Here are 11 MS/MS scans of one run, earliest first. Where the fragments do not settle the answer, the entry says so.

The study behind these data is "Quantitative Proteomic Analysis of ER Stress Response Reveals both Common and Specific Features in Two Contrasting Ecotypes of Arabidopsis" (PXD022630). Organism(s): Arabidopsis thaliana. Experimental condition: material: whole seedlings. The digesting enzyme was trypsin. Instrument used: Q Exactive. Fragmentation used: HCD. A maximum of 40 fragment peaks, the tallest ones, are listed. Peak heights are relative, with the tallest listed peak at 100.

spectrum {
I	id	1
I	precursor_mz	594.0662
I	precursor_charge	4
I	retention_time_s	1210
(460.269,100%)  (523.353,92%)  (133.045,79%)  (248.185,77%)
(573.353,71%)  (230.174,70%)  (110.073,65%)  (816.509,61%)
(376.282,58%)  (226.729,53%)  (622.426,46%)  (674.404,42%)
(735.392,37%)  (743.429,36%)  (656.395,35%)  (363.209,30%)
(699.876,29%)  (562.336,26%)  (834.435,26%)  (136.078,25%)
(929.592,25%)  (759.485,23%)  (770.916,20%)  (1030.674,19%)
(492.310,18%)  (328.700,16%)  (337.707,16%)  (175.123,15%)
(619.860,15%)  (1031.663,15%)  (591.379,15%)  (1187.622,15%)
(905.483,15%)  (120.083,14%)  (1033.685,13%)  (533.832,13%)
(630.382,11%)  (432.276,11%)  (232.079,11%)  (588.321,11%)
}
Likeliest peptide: no peptide assigned

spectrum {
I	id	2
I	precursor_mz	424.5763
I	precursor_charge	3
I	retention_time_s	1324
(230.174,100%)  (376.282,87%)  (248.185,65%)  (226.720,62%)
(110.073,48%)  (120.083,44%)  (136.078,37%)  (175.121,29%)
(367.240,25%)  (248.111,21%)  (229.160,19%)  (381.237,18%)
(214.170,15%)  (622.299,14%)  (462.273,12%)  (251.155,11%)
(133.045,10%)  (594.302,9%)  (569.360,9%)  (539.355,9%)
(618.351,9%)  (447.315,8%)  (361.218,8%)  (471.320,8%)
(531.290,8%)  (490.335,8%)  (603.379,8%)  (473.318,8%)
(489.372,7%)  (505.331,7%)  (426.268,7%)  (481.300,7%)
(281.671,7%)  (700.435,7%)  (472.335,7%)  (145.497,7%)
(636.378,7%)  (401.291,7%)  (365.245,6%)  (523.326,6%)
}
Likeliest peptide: unknown

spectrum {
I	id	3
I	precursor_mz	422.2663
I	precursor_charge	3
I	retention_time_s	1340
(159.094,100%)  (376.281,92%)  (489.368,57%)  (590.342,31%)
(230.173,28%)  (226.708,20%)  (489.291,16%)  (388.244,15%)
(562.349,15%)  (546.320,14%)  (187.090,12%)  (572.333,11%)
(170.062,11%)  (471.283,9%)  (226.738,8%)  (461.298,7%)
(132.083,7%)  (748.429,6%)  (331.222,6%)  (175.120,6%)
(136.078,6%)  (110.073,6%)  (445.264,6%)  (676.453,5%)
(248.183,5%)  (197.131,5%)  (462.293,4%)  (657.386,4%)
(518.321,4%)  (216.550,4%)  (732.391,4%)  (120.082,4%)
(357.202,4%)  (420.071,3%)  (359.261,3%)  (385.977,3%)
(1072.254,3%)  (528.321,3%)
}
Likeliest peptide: (tmt)-TGTTWLK(tmt), probability 0.95
Modifications: a TMT 6/10/11-plex tag on the N-terminus and a TMT 6/10/11-plex tag on K7; Calculated monoisotopic mass: 1263.7593 Da; Bonds covered: 6 of 6; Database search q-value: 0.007
Peak identities:
159.094,immonium W
230.173,tag ion
331.222,b1
376.281,y1
388.244,b2
461.298,a3
462.293,a3 isotope
471.283,b3-H2O
489.291,b3
489.368,y2
562.349,a4
572.333,b4-H2O
590.342,b4

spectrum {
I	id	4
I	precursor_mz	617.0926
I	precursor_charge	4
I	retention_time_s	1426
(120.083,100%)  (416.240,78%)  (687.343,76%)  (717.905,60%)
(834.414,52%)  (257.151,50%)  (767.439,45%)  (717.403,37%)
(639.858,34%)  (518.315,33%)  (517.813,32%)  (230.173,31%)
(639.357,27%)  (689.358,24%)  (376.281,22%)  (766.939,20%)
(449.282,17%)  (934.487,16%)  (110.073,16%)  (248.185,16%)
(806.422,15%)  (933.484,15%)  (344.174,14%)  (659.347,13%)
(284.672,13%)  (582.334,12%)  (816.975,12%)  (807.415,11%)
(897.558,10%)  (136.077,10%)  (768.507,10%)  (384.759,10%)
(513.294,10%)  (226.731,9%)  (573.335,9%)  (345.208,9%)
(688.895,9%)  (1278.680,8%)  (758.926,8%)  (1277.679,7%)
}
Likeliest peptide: (tmt)-ATTWK(tmt)EEEVVVDDEK(tmt), probability 0.55; else (tmt)-MASLGVSEMLGTPLNFRAVSR, probability 0.05; else another sequence or form, probability 0.40
Peak identities for the leading candidate:
230.173,tag ion
376.281,y1
689.358,b4
717.403,b8²⁺
717.905,b8²⁺ isotope
766.939,b9²⁺
807.415,b10-H2O²⁺
834.414,y5
933.484,y6
934.487,y6 isotope

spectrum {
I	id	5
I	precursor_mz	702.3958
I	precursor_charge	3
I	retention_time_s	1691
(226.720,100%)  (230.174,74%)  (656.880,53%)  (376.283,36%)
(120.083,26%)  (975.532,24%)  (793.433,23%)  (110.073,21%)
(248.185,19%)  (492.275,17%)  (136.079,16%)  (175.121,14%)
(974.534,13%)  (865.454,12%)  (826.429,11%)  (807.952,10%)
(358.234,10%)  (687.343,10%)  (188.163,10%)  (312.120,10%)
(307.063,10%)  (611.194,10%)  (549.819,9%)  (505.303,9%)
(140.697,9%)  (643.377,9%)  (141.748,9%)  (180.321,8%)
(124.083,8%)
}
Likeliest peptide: no confident match

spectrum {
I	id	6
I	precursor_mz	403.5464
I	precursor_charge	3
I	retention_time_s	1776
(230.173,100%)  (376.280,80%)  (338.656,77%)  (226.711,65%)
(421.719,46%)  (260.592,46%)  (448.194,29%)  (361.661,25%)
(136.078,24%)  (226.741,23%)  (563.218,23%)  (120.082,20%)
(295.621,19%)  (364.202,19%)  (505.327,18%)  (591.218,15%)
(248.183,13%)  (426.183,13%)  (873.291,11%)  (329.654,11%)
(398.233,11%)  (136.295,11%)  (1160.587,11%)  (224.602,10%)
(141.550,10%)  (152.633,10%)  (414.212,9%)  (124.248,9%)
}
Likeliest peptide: (ac)-M(ox)TNDALEK(tmt), probability 0.80; else another sequence or form, probability 0.20
Peak identities:
230.173,tag ion
376.280,y1
505.327,y2
563.218,a5
591.218,b5

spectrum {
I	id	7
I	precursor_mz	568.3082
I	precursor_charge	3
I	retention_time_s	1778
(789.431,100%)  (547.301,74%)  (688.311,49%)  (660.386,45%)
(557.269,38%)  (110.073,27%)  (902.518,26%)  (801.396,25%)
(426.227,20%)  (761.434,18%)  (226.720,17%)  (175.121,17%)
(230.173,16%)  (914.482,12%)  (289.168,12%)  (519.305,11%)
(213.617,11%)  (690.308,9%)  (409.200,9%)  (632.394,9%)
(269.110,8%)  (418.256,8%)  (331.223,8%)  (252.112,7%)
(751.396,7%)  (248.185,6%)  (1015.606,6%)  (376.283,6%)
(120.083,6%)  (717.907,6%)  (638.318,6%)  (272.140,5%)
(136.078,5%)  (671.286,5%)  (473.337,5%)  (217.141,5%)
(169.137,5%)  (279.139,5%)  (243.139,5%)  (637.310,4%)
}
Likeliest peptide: no peptide assigned

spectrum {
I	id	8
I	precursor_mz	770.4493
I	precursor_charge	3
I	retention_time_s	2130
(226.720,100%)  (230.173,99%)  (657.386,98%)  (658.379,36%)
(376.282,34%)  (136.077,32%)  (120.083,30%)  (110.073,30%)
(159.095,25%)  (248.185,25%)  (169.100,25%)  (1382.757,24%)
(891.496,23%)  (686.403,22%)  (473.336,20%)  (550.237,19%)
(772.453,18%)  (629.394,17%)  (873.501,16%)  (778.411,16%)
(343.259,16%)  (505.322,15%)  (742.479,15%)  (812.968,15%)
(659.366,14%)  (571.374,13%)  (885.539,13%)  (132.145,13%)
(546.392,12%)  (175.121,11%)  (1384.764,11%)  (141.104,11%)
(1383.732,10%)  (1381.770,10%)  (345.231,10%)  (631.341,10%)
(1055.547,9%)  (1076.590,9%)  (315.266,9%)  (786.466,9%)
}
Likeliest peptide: none found

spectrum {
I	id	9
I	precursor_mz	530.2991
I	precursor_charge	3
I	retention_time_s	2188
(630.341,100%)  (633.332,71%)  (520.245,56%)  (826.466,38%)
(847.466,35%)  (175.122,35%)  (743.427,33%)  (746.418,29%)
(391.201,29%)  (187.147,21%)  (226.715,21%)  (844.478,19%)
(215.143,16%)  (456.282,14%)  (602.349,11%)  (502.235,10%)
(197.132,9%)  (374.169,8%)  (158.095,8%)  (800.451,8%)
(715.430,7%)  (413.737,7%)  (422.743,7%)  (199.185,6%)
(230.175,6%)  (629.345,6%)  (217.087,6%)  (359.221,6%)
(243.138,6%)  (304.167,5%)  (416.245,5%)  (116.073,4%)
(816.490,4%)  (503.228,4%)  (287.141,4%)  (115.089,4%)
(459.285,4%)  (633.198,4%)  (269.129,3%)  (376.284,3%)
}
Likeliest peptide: not identified

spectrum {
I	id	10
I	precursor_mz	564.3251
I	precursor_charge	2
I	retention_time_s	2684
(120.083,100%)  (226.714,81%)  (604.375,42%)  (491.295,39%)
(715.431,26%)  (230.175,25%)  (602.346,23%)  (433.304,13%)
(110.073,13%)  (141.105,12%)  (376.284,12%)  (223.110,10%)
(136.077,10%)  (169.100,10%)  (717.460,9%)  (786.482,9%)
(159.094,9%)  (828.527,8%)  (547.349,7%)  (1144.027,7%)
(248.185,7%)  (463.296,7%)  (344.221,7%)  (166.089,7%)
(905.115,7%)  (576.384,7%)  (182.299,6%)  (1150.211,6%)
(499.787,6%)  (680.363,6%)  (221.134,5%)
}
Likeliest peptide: (tmt)-NFLISTFG, probability 0.90
Modifications: a TMT 6/10/11-plex tag on the N-terminus; Calculated monoisotopic mass: 1126.6226 Da; Bonds covered: 5 of 7; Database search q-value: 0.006
Peak identities:
120.083,immonium F
223.110,y2
230.175,tag ion
344.221,b1
463.296,a2
491.295,b2
576.384,a3
604.375,b3
717.460,b4
786.482,b5-H2O

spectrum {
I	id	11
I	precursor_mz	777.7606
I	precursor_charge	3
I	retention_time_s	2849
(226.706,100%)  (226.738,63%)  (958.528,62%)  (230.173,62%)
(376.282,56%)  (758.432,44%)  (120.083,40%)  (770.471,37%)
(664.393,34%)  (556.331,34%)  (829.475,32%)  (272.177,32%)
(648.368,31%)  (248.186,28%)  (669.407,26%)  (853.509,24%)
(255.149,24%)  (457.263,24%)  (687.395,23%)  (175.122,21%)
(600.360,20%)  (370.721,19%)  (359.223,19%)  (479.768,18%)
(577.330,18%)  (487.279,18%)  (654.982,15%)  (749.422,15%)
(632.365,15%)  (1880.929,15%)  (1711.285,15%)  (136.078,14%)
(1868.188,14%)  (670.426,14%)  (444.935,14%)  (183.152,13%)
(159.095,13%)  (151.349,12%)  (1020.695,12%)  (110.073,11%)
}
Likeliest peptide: not identified